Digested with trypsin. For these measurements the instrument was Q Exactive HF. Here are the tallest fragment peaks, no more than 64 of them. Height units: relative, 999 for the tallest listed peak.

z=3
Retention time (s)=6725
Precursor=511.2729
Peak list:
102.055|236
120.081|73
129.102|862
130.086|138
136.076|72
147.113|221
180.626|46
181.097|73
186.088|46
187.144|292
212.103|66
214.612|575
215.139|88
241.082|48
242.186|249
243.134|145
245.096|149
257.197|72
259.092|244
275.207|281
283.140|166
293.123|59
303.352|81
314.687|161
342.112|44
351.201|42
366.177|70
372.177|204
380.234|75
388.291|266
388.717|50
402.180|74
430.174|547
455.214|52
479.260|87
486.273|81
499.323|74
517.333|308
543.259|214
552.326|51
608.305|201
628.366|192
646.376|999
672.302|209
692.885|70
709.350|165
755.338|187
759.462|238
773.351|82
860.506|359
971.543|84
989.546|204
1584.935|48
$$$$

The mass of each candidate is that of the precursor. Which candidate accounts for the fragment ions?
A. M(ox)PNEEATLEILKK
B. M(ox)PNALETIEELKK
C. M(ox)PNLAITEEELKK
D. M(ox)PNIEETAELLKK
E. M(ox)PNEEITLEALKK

Best fit: B
Matched fragment ions of the b and y series: 5 for A, 15 for B, 9 for C, 5 for D and 5 for E.

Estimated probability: 0.99
Annotation:
646.38	y5
129.10	y1-H2O
430.17	b4
860.51	y7
517.33	y4
187.14	int. TI-CO
275.21	y2
388.29	y3
242.19	int. LK
259.09	int. EE
759.46	y6
102.06	imm(E)
147.11	y1
543.26	b5
672.30	b6
989.55	y8
372.18	int. IEE
608.31	b6-CH4SO
628.37	y5-H2O
755.34	b7-H2O
283.14	int. PNA
709.35	b7-CH4SO
314.69	y5-H2O^2
245.10	b2
243.13	int. LE
130.09	y1-NH3
215.14	int. TI
479.26	b5-CH4SO
971.54	y8-H2O
773.35	b7
486.27	y8-H2O^2
380.23	y6^2
499.32	y4-H2O
402.18	a4
181.10	b2-CH4SO
257.20	y2-H2O
366.18	b4-CH4SO
692.89	y12^2
212.10	int. PN
241.08	int. EE-H2O
186.09	int. NA
342.11	b3-NH3